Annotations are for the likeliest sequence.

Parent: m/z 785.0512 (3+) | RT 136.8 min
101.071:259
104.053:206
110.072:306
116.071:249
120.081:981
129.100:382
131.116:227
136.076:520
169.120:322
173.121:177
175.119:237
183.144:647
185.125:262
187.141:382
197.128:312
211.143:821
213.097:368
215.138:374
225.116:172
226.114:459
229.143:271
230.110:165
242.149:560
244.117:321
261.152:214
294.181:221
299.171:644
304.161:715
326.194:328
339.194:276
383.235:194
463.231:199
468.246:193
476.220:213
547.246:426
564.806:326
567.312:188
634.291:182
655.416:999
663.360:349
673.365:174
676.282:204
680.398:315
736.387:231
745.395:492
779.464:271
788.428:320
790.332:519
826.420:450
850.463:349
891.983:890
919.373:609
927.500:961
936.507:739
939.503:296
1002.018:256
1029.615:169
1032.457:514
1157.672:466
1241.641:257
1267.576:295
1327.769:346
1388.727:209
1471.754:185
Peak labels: y11 1267.576 | y11(2+) 634.291 | b2 +IA 185.125 | b3 +G 242.149 | b7 663.360 | b8 +Y 826.420 | b9 +I 939.503 | Imm-H 110.072 | Imm-F 120.081 | Imm-Y 136.076
Ranking: {"IAGHANVYIFPDLNAANIC(+45.99)YK": "90%"}
Elemental formula: C107H161N27O29S2 | Error: -3.3 ppm | Measured neutral mass: 2352.132 Da | Order taken from the database: I1-A2, H4-V7, P11-K21

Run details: The sample analysed here came from Campylobacter jejuni subsp. jejuni 81116. Recorded for this sample: strain: 81116; genome: CP000814; material: cells; extract: periplasmic proteins (osmotic shock, TCA precipitation); medium: BHI with 5% fetal bovine serum; time: 16-18 h; setting: microaerobic, 37 °C. enzyme=trypsin. Measured on Q Exactive.